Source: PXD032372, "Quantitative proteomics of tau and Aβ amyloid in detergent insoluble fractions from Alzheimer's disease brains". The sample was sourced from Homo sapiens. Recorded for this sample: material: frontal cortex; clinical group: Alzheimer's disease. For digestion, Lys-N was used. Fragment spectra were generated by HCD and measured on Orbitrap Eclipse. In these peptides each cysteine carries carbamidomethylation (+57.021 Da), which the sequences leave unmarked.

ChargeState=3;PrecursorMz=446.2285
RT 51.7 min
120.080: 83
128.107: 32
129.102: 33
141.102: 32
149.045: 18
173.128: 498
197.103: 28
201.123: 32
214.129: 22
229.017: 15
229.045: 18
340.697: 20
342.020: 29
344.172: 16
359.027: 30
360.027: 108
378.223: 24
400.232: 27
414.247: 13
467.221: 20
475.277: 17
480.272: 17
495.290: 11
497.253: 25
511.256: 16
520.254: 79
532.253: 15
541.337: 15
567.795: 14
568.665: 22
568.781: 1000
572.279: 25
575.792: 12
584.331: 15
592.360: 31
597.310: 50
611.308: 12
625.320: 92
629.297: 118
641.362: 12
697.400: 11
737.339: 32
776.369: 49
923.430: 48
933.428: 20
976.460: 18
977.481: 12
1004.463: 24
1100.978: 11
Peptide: SIGRFFGGDRGAP, near certain
Theoretical neutral mass: 1335.6684 Da; Mass error: -3.5 ppm; From protein: Myelin basic protein (MBP, P02686); Taxon: Homo sapiens; Measured neutral mass: 1335.664 Da; Termini: one end was not made by the enzyme
Ions assigned: 120.080 is immonium F | 173.128 is a2 | 201.123 is b2 | 214.129 is int. GR | 400.232 is y4 | 414.247 is b4 | 497.253 is y5-H2O | 568.781 is y11++ | 572.279 is y6 | 575.792 is b11++ | 611.308 is b12++ | 625.320 is y12++ | 629.297 is y7 | 776.369 is y8 | 923.430 is y9